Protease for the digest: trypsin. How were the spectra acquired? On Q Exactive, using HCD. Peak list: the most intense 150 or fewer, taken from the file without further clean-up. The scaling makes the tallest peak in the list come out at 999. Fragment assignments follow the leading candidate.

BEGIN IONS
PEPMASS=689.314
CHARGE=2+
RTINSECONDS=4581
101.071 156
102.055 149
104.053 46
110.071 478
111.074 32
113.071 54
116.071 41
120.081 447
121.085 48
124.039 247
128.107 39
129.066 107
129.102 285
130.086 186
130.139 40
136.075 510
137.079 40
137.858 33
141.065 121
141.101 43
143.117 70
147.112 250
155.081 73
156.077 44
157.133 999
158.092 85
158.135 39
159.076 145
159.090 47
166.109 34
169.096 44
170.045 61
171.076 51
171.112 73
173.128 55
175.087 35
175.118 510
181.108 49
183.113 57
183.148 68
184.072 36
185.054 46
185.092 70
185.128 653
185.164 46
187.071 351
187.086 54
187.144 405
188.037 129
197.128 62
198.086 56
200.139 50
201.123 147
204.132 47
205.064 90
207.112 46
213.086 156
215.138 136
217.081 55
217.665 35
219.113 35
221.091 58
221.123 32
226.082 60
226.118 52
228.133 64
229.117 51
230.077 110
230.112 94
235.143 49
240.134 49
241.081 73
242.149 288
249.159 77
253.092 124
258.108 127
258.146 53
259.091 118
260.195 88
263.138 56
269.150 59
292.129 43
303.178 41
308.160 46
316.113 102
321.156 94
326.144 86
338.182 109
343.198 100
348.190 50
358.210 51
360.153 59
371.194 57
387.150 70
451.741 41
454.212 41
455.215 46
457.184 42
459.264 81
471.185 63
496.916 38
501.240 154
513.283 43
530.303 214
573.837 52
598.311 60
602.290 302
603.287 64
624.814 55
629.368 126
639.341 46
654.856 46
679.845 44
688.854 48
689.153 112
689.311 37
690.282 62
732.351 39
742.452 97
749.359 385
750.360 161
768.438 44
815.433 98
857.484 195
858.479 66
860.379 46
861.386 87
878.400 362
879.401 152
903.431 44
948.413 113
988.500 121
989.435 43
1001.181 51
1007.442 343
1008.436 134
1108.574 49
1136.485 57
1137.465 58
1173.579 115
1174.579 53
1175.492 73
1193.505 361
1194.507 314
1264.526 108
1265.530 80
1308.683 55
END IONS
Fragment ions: internal AG-CO = 101.071, imm E = 102.055, imm F = 120.081, imm F iso1 = 121.085, internal AG = 129.066, imm Y = 136.075, imm Y iso1 = 137.079, a2 = 157.133, y1-NH3 = 158.092, a2 iso1 = 158.135, internal GE-CO = 159.076, y1 = 175.118, b2 = 185.128, internal GE = 187.071, internal EE-H2O = 241.081, b3 = 242.149, internal AGE = 258.108, internal EE = 259.091, internal GEE = 316.113, y2-NH3 = 321.156, y2 = 338.182, a4 = 343.198, b4 = 371.194, internal AGEE = 387.150, y3 = 501.240, y4 = 602.290, y5 = 749.359, y5 iso1 = 750.360, y6 = 878.400, y6 iso1 = 879.401, y7-H2O = 989.435, y7 = 1007.442, y8 = 1136.485, y9-H2O = 1175.492, y9 = 1193.505, y9 iso1 = 1194.507
Call: LAGEEEFTYYR
Confidence: probable
Other contenders: none
PTMs: none
Calculated mass: 1376.6248 Da
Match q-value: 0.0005
Neutral mass: 1376.613 Da